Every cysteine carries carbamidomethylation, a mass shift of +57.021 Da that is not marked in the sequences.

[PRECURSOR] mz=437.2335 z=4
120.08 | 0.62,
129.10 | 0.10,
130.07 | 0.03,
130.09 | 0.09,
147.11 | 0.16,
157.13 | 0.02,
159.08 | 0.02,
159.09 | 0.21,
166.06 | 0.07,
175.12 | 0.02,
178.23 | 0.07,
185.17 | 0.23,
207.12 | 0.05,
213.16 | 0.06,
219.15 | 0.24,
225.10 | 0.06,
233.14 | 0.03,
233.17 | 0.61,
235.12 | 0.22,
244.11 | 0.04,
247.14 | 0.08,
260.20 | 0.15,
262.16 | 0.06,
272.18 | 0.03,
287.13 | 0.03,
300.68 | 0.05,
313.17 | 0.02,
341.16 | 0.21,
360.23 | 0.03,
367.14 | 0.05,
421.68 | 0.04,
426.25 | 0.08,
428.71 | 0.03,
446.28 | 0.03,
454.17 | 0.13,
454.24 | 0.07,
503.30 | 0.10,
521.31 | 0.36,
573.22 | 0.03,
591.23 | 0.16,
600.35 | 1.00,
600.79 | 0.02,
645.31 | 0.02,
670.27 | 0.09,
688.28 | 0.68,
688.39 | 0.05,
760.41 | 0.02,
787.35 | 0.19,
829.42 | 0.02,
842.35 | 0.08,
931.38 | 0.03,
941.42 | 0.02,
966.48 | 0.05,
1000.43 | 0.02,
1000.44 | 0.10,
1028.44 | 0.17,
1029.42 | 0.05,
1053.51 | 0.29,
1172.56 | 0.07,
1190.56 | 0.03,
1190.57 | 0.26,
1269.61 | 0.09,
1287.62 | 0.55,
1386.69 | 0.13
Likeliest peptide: VFIVPHSHNDPGWIK
Confidence: very high, 99%
Mods: none
Molecular formula: C83H120N22O20
Mass error: -0.0 ppm
Cleavages seen: 12 of 14
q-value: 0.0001
Measured neutral mass: 1744.905 Da
Fragment matches: immonium F 120.08, y1-H2O 129.10, y1-NH3 130.09, y1 147.11, immonium W 159.09, int IV-CO 185.17, int PH-CO 207.12, int IV 213.16, a2 219.15, int HS 225.10, int PH 235.12, int GW 244.11, b2 247.14, y2 260.20, y5++ 300.68, int PGW 341.16, b3 360.23, int HND 367.14, y3 446.28, int SHND 454.17, int PGWI 454.24, y4 503.30, y5 600.35, int PHSHND 688.28, y7 829.42, y8 966.48, y9 1053.51, y10-H2O 1172.56, y10 1190.57, y11-H2O 1269.61, y11 1287.62, y12 1386.69

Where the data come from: Species in the dataset: Spodoptera frugiperda and Trichoplusia ni. The sample: strain: High Five; material: cells; extract: tryptic peptides, high pH reversed-phase prefractionated; method: MaxQuant Andromeda peak list, HCD FTMS. The digest was prepared with trypsin. The software merged each recognised isotope cluster into one peak at charge 1.